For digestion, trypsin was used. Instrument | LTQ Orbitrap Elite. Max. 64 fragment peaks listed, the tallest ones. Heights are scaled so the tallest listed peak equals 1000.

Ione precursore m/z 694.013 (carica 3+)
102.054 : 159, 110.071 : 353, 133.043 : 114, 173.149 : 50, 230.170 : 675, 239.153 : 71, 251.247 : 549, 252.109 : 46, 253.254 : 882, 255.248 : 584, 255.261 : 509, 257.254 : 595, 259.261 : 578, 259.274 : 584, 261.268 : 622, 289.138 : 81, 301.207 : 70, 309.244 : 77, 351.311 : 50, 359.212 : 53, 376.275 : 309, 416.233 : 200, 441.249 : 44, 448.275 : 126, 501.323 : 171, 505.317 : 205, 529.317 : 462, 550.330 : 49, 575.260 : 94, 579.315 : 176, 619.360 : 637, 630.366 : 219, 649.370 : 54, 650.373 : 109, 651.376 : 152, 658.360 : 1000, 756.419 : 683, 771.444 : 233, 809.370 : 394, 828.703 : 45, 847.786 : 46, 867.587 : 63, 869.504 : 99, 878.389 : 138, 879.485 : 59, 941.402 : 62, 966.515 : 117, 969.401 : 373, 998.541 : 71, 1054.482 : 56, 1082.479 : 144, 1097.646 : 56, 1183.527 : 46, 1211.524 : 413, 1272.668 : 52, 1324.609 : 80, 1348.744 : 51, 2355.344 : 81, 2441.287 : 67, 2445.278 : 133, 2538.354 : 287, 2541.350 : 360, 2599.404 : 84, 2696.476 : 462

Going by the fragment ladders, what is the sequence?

The precursor ion at m/z 694.013 carries charge 3+, so its neutral mass is 2079.017 Da.

y series | from C-terminus | start H2O + H+ (19.018):
y1 376.275: +357.257 = K(+229.16)
y2 505.317: +129.042 = E
y3 619.360: +114.043 = N
y4 756.419: +137.059 = H
y5 869.504: +113.085 = L/I
y6 998.541: +129.037 = E
From: last y ion; to: whole peptide (MH+); difference: 1081.48 = an unread stretch

b ladder, read from the N-terminal end, beginning with a proton (1.007):
b1 301.207: +300.200 = A with the terminal +229.16
b2 448.275: +147.068 = F
b3 579.315: +131.040 = M
b5 809.370: +230.055 = tentatively D + D
b6 969.401: +160.031 = C(+57.02)
b7 1082.479: +113.078 = L/I
b8 1211.524: +129.045 = E
b9 1324.609: +113.085 = L/I

Result: (+229.16)-AFM{230.055}C(+57.02)LELHNEK(+229.16), incomplete where a mass is shown. L is written for L/I.

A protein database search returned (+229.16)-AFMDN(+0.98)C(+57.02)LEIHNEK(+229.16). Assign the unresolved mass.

The gap of 230.055 is DN(+0.98), calculated 230.054.
Total: 2079.017 Da calculated, 2079.017 Da from the precursor.

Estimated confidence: 98%
Peak identities:
* 376.28 = y_1
* 505.32 = y_2
* 619.36 = y_3
* 756.42 = y_4
* 869.50 = y_5
* 998.54 = y_6
* 301.21 = b_1
* 448.28 = b_2
* 579.32 = b_3
* 809.37 = b_5
* 969.40 = b_6
* 1082.48 = b_7
* 1211.52 = b_8
* 1324.61 = b_9
* 941.40 = a_6
* 1054.48 = a_7
* 1183.53 = a_8
* 102.05 = imm E
* 110.07 = imm H
* 133.04 = imm C(cam)
* 230.17 = cleaved tag